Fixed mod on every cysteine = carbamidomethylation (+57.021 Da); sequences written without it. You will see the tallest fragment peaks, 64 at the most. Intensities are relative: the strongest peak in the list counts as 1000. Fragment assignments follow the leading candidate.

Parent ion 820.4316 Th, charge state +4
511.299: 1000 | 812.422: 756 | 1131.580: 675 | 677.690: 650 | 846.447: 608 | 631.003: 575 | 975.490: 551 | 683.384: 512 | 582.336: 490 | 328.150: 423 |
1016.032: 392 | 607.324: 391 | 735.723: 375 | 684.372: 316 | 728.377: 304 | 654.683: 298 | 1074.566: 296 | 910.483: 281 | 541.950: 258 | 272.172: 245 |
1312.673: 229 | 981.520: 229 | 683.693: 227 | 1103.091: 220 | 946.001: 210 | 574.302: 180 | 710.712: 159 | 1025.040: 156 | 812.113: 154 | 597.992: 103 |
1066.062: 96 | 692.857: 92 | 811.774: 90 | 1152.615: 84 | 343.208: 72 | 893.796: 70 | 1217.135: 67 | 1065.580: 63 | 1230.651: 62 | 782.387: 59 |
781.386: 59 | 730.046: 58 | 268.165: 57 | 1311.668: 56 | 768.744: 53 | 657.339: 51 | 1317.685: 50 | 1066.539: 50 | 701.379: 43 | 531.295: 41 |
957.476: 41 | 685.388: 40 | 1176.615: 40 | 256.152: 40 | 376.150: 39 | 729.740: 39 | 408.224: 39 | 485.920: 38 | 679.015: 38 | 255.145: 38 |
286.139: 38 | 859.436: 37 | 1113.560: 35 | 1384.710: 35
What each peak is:
  255.145 y(2)-NH3
  256.152 y(5)++
  268.165 int(APV)
  272.172 y(2)
  286.139 int(GVE)
  328.150 int(PET)
  343.208 y(3)
  485.920 b(14)+++
  511.299 y(5)
  541.950 b(16)+++
  574.302 b(17)+++
  582.336 y(6)
  607.324 b(18)+++
  631.003 b(19)+++
  654.683 b(20)+++
  657.339 b(12)++
  683.384 y(7)
  683.693 b(21)+++
  692.857 b(13)++
  728.377 b(14)++
  735.723 b(23)+++
  768.744 b(24)+++
  812.422 b(16)++
  846.447 y(8)
  910.483 b(18)++
  946.001 b(19)++
  957.476 y(9)-H2O
  975.490 y(9)
  981.520 b(20)++
  1016.032 b(21)-H2O++
  1025.040 b(21)++
  1066.062 b(22)-NH3++
  1074.566 y(10)
  1103.091 b(23)++
  1113.560 y(11)-H2O
  1131.580 y(11)
  1152.615 b(24)++
  1176.615 b(11)
  1217.135 b(25)++
  1230.651 y(12)
  1317.685 y(13)
  1384.710 b(13)
Likeliest peptide: RGQGPETTIVHHAAPAPVAASVGVEYTAPAAPR - near certain
Formula: C144H228N44O44
Theoretical neutral mass: 3277.6956 Da
Backbone bonds with an ion: 19 of 32
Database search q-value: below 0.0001
From protein: Biotin carboxyl carrier protein of acetyl-CoA carboxylase (accB, Q1D0B8)
Location: 64-96
Species: Myxococcus xanthus

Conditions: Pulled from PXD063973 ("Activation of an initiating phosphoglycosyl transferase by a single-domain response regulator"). The sample was obtained from Myxococcus xanthus DK 1622. Digestion was done with trypsin. Tandem mass spectra were obtained on Orbitrap Exploris 480 by means of HCD fragmentation.